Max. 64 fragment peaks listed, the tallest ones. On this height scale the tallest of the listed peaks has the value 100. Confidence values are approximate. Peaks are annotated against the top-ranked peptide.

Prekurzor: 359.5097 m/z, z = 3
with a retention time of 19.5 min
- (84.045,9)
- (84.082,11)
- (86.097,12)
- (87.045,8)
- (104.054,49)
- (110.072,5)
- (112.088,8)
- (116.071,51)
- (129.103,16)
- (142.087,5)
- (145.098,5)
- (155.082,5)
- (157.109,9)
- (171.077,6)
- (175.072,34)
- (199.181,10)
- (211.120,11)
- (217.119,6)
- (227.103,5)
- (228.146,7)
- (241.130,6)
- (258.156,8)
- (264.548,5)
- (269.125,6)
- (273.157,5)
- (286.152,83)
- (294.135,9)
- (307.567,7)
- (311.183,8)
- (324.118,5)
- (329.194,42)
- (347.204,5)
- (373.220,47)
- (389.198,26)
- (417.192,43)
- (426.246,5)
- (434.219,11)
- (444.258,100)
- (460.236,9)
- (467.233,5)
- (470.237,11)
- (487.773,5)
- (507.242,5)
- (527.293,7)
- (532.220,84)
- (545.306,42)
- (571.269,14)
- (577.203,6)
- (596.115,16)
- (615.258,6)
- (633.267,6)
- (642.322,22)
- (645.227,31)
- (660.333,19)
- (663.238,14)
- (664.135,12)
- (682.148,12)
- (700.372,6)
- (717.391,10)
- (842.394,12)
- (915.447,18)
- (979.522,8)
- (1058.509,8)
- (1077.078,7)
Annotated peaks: E-H2O immonium (84.045) | M immonium (104.054) | R-NH3 immonium (112.088) | y1 (116.071) | y2 (217.119) | internal-AR (228.146) | a2 (258.156) | b2-NH3 (269.125) | y5²⁺ (273.157) | b2 (286.152) | internal-TAR-H2O (311.183) | internal-TAR (329.194) | y3 (373.220) | a3 (389.198) | b3 (417.192) | y4-H2O (426.246) | y4 (444.258) | y5-H2O (527.293) | b4 (532.220) | y5 (545.306) | b5-H2O (615.258) | b5 (633.267) | y6-H2O (642.322) | y6 (660.333) | b7-H2O (842.394)
Matches: {"REMDTARTP": "99%"}
Modified residues: none
Chemical formula: C42H73N15O16S
Calculated mass: 1075.5080 Da
Precursor mass error: -0.7 ppm
Bonds covered: 7 of 8
From protein: Cleavage and polyadenylation specificity factor subunit 6 (CPSF6, Q16630)
Taxon: Homo sapiens
Precursor neutral mass: 1075.507 Da

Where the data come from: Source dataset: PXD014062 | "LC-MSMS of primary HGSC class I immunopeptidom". Sampled organism(s): Homo sapiens. Experimental condition: material: ovarian tumor tissue; clinical group: high-grade serous ovarian carcinoma; extract: MHC class I immunoprecipitated peptides (W6/32). No protease was used to prepare these peptides. Mass spectrometer used: Q Exactive HF.